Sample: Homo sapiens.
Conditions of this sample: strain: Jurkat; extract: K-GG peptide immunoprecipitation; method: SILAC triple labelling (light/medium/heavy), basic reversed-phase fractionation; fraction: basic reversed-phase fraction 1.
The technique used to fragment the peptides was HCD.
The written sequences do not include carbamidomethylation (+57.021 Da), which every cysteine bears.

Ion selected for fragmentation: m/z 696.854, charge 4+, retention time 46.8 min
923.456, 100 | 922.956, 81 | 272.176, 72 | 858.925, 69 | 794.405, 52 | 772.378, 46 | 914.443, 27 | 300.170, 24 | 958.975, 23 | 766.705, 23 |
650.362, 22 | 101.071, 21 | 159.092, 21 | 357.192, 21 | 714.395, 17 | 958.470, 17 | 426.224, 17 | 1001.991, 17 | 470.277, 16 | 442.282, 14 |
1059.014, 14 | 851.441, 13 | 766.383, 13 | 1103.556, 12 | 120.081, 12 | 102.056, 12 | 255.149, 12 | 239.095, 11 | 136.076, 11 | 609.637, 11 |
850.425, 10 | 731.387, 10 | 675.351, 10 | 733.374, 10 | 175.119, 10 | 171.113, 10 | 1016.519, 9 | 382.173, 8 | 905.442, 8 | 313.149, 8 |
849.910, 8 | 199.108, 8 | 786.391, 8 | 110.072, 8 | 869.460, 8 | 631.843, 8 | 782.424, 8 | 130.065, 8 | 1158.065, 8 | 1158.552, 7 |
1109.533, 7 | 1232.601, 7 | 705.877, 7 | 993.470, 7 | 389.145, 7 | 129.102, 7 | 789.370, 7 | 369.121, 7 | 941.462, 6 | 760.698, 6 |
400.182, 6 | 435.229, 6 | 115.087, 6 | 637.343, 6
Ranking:
1. WIGLPTNSAQECQN[+0.9840]LEIEKQRRI	tentative
2. WIGLPTNSAQECQNLEIEKQ[+0.9840]RRI	tentative
3. WIGLPTNSAQECQ[+0.9840]NLEIEKQRRI	doubtful
Source protein: Transcription factor Dp-2 (TFDP2, Q14188)
Location: 206-228
Peak annotations (best match): 101.071 -> Q immonium, 102.056 -> E immonium, 159.092 -> W immonium, 171.113 -> int IG, 272.176 -> a2, 300.170 -> b2, 313.149 -> int PTN, 357.192 -> b3, 400.182 -> int PTNS, 470.277 -> b4, 650.362 -> y10²⁺, 705.877 -> y11-NH3²⁺, 714.395 -> y11²⁺, 772.378 -> y19³⁺, 782.424 -> b7, 794.405 -> y12²⁺, 849.910 -> y13-H2O²⁺, 850.425 -> y13-NH3²⁺, 851.441 -> b8-H2O, 858.925 -> y13²⁺, 869.460 -> b8, 914.443 -> y14-NH3²⁺, 922.956 -> y14²⁺, 923.456 -> b9-NH3, 958.470 -> y15²⁺, 958.975 -> y15²⁺+i, 993.470 -> y16-NH3²⁺, 1001.991 -> y16²⁺, 1059.014 -> y17²⁺, 1109.533 -> y18²⁺, 1158.065 -> y19²⁺